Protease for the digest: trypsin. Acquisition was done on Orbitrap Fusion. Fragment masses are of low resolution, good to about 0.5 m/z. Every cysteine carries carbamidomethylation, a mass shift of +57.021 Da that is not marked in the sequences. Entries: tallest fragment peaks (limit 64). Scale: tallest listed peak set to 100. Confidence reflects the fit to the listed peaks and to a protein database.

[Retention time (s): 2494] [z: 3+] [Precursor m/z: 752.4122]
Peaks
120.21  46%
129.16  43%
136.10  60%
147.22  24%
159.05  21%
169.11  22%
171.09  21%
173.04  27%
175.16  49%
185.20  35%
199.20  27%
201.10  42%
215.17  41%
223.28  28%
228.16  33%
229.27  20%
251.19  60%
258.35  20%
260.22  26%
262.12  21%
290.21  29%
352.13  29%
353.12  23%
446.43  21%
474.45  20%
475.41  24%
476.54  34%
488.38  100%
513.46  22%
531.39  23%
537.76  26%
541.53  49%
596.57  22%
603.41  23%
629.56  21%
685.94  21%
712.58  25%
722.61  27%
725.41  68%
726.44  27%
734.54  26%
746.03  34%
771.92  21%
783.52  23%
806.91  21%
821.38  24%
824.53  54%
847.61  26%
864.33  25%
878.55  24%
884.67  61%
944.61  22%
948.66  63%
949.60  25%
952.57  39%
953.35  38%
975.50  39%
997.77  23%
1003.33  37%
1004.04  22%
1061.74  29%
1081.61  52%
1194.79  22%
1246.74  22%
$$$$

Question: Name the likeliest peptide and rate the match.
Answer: HLTPFEVQELITAM[+15.9949]VNIKR (99%)

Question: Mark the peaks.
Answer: 120.21 -> imm(F) | 175.16 -> y1 | 223.28 -> a2 | 251.19 -> b2 | 352.13 -> b3 | 513.46 -> y4-17 | 531.39 -> y9(2+) | 541.53 -> b9(2+) | 603.41 -> y15(3+) | 629.56 -> y5 | 725.41 -> b6 | 726.44 -> b6+i | 824.53 -> b7 | 847.61 -> y7 | 948.66 -> y8 | 949.60 -> y8+i | 952.57 -> b8 or y16(2+) | 1003.33 -> y17(2+) | 1061.74 -> y9 | 1081.61 -> b9 | 1194.79 -> b10

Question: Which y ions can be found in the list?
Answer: y1, y5, y7, y8, y9, y15 and y17.

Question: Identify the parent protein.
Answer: Flagellar motor switch protein FliG (fliG, P57176), residues 27 to 45.